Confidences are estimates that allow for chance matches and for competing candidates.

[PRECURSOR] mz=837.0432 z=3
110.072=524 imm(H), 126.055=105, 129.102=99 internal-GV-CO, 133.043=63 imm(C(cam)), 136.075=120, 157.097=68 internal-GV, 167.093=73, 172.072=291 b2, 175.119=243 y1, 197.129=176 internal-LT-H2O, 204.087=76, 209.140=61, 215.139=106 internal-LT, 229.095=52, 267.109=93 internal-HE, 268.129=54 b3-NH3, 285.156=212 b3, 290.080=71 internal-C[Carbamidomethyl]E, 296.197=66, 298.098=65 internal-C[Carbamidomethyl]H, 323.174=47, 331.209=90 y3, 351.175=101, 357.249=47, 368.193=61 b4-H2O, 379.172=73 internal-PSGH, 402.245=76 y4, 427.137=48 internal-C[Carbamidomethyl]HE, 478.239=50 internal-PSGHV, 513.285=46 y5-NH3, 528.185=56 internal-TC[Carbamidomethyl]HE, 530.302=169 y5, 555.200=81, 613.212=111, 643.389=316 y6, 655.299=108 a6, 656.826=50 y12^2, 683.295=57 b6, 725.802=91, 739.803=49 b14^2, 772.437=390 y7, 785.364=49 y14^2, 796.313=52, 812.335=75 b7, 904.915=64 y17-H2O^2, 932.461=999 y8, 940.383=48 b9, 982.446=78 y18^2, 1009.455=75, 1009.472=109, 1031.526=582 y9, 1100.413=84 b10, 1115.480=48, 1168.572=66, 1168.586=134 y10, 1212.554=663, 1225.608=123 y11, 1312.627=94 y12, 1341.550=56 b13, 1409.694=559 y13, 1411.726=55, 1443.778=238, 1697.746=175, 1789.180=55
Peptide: NGLTC[Carbamidomethyl]HEAGC[Carbamidomethyl]PSGHVC[Carbamidomethyl]EIQAGVR, probability 99%
Modifications: carbamidomethylation on C5, carbamidomethylation on C10 and carbamidomethylation on C16 | Formula: C100H161N35O35S3 | Calculated mass: 2508.1056 Da | Precursor mass error: +0.8 ppm | Explained intensity: 72% | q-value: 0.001 | From protein: Mucin-2 (Fcgbp, E9Q9C6) | Position in protein: 2382-2404 | Organism: Mus musculus | Order not shown by the fragments: N1-G2, T4-C5, A8-G9, G21-V22

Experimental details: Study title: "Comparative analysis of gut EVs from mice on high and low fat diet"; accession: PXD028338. The biological source of the sample is Mus musculus. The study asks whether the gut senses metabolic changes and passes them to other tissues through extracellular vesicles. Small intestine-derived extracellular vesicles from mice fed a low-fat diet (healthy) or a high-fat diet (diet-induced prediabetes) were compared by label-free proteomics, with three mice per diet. Recorded for this sample: material: small intestine-derived extracellular vesicles; treatment: high-fat diet; extract: ultracentrifugation and sucrose cushion EV pellet. Digestion enzyme: trypsin. The instrument in this experiment was Q Exactive HF.